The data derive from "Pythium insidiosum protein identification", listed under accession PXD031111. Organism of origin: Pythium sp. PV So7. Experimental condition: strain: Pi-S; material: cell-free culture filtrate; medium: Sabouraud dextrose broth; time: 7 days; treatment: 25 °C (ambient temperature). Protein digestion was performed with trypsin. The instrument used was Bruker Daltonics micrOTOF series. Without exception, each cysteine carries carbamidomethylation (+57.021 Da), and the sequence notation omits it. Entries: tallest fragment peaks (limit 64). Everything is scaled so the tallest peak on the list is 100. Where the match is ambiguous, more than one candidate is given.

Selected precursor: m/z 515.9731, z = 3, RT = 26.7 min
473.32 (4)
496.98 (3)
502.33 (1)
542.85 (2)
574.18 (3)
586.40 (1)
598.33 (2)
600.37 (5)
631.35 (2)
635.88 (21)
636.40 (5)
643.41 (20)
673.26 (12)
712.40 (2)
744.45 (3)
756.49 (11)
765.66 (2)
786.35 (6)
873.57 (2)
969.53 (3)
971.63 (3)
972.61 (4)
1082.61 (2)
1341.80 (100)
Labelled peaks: 502.33: y_4; 744.45: y_6 +LE; 971.63: y_8 +VK; 542.85: y_9^2+ +I; 600.37: y_10^2+ +D; 635.88: y_11^2+ +A; 1341.80: y_12 +A
Top hit: GFAADIVKLEEILK - near certain
PTMs: none; Calculated mass: 1544.8814 Da; Explained intensity: 62%; Cleavages seen: 7 of 13; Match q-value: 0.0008; Source protein: Transaldolase (P43SY_006196, A0AAD5LJ04); Stretches of unproven order: G1-F2, V7-K8, L9-E10, E11-K14